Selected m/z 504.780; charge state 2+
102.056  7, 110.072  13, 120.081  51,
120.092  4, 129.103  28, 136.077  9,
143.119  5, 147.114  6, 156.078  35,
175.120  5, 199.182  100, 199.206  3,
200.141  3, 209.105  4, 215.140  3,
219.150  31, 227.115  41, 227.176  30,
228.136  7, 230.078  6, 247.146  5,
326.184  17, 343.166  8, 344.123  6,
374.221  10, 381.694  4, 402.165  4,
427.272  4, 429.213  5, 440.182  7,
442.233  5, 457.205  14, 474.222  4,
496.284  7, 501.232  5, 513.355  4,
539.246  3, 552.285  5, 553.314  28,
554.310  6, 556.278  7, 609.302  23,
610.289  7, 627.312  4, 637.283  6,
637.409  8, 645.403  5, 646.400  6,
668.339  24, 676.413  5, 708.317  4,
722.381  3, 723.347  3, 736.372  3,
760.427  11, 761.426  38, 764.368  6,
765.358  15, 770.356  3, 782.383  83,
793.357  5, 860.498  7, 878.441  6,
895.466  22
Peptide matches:
1) ILNDGGLVAH	99%
PTMs: none | Theoretical neutral mass: 1007.5400 Da | Bonds covered: 7 of 9 | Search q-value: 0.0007 | Source protein: 3-isopropylmalate dehydratase small subunit (leuD, A0A1M6IT39) | Observed mass: 1007.545 Da | Order not shown by the fragments: G5-L7
Assigned peaks: imm(H) at 110.072, y1 at 156.078, a2 at 199.182, internal LN-CO at 200.141, y2-H2O at 209.105, y2 at 227.115, b2 at 227.176, internal LN at 228.136, internal ND at 230.078, y3 at 326.184, internal LND at 343.166, internal NDGG at 344.123, b6-H2O at 552.285, y6 at 553.314, y7 at 668.339, y8-H2O at 764.368, y8-NH3 at 765.358, y8 at 782.383, y9-NH3 at 878.441, y9 at 895.466

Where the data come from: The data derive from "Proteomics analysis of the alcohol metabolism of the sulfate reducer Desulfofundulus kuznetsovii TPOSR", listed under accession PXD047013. The biological source of the sample is Desulfofundulus sp. TPOSR. Experimental condition: strain: TPOSR (DSM 110707); genome: GCF_011393055.1; material: cells; treatment: methanol (20 mM) as electron donor; time: mid-exponential phase. The proteins underwent trypsin digestion. Peptides were fragmented with HCD and the spectra were recorded on Orbitrap Exploris 480.